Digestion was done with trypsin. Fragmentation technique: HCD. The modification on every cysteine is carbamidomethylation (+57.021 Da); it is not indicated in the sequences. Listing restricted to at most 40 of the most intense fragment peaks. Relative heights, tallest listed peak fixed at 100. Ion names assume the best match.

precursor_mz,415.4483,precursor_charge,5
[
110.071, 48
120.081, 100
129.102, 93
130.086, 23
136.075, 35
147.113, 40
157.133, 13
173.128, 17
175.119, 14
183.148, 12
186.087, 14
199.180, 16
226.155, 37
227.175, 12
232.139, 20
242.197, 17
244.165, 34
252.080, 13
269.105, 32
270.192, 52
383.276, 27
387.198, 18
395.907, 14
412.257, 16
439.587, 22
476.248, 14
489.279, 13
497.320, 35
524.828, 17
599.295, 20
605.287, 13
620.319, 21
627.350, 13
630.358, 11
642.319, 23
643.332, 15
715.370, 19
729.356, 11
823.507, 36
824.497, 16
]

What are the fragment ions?
mz,ion
110.071,imm. H
120.081,imm. F
129.102,y1-H2O
130.086,y1-NH3
147.113,y1
199.180,int. IL-CO
226.155,y2-H2O
227.175,int. IL
242.197,a2
244.165,y2
269.105,int. MH
270.192,b2
383.276,b3
395.907,y11(3+)
412.257,y8(2+)
439.587,y12(3+)
497.320,b4
524.828,y10(2+)
823.507,y8

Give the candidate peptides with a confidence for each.
RILNFLMHPKPSGKPLPK (confidence 0.99)